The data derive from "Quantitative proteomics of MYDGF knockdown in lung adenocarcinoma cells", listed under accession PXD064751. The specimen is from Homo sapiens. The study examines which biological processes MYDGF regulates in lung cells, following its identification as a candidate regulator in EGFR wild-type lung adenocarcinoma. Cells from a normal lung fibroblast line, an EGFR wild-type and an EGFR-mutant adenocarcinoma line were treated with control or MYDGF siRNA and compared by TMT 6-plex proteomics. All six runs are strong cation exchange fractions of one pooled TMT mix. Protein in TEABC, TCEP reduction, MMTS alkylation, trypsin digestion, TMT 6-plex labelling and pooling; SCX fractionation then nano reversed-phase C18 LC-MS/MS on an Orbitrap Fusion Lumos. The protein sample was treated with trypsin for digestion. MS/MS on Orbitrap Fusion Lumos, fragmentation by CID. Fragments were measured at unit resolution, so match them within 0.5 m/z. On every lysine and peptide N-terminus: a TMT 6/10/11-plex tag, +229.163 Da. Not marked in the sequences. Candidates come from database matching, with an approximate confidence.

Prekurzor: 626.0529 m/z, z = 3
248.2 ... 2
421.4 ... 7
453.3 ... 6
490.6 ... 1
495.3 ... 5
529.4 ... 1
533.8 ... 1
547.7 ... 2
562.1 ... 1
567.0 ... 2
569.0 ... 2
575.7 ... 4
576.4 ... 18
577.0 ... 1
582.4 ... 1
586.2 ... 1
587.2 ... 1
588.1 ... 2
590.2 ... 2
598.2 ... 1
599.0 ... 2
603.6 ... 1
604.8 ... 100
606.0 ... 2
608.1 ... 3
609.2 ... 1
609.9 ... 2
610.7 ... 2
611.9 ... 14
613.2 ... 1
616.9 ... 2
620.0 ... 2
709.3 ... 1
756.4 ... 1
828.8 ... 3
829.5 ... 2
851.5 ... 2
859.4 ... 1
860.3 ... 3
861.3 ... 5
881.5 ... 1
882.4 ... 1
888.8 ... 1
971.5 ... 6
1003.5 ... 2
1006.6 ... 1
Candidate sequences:
1. AVETLLDLIM[+15.9949]KR (fairly high, 90%)
Mods: oxidation on M10 | Error: +5.3 ppm | Share of listed intensity explained: 7% | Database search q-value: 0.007 | From protein: Ras-related protein Rab-27B (RAB27B, O00194) | Protein positions: 173-184 | Organism: Homo sapiens | Precursor neutral mass: 1875.137 Da | Order not fixed by the main ion series: A1-D7, L8-K11
Assignments: 453.3 (y5++), 971.5 (b7+), 851.5 (b11++), 1003.5 (y6-NH3+)